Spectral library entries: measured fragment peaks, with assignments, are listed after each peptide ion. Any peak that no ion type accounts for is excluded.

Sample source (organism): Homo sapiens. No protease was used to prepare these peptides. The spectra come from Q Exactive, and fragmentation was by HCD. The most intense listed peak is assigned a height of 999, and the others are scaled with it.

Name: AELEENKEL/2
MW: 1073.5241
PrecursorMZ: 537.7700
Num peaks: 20
84.045 152 Imm-E-H2O
84.081 265 Imm-K-NH3
86.097 999 Imm-L/I
102.055 282 Imm-E
132.102 605 y1
173.092 378 a2
201.087 469 b2
243.133 380 y2-H2O
314.173 72 b3
372.186 63 y6-H2O++
398.694 50 b7-H2O++
503.278 54 y4
614.316 83 y5-H2O
632.327 94 y5
743.353 130 y6-H2O
761.369 173 y6
814.391 124 b7
874.451 161 y7
925.430 47 b8-H2O
943.436 311 b8
Estimated confidence: 0.99

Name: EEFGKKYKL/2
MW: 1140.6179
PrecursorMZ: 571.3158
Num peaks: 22
84.045 114 Imm-E-H2O
84.081 241 Imm-K-NH3
86.097 671 Imm-L/I
102.055 140 a1
120.081 267 Imm-F
132.102 233 y1
136.076 167 Imm-Y
231.097 238 a2
241.082 145 b2-H2O
259.093 208 b2
260.197 134 y2
433.213 123 b7-NH3++
442.274 287 y7++
496.765 460 b8-H2O++
497.785 71 y8-H2O++
505.770 353 b8++
551.359 83 y4
562.310 999 precursor-H2O++
736.474 135 y6
864.427 99 b7-H2O
865.417 108 b7-NH3
883.544 193 y7
Estimated confidence: 0.99